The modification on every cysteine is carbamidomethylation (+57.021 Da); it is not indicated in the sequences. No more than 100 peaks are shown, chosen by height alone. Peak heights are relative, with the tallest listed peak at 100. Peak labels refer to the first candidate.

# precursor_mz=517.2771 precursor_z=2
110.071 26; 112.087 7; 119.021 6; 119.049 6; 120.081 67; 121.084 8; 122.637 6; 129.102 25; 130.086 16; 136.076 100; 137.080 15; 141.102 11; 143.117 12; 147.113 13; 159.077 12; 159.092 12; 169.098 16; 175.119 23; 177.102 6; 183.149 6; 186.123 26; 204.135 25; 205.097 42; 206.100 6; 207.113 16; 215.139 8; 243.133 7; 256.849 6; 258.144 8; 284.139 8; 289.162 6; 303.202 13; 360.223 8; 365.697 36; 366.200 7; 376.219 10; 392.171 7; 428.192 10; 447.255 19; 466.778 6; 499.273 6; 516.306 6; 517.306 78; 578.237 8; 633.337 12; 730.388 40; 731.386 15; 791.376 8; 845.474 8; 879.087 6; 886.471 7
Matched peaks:
- y1+, 147.113
- y2+, 204.135
- y3+, 303.202
- y4+, 360.223
- y5+, 447.255
- y6+, 633.337
- y7+, 730.388
- y7++, 365.697
- y9+, 886.471
- b2+, 205.097
- y1-H2O+, 129.102
- y1-NH3+, 130.086
- y2-H2O+, 186.123
- a2+, 177.102
- internal PW, 284.139
- internal PWSG, 428.192
- imm F, 120.081
- imm W, 159.092
- imm F 13C, 121.084
- b2+ 13C, 206.100
- y7++ 13C, 366.200
- y7+ 13C, 731.386
Call: FGVPWSGVGK (0.99)
Chemical formula: C50H72N12O12; Calculated monoisotopic mass: 1032.5393 Da; Intensity explained: 49%; Bond coverage: 9 of 9; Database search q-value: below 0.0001; From protein: Fumarylacetoacetate hydrolase family protein (Rmet_0020, Q1LSH0); Species: Cupriavidus metallidurans; Precursor neutral mass: 1032.540 Da; Order not shown by the fragments: none

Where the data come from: This one is from Cupriavidus metallidurans CH34. Sample conditions: medium: Tris-buffered mineral salt medium with sodium gluconate. Protease for the digest: trypsin. Recorded with HCD fragmentation (instrument: Orbitrap Exploris 480).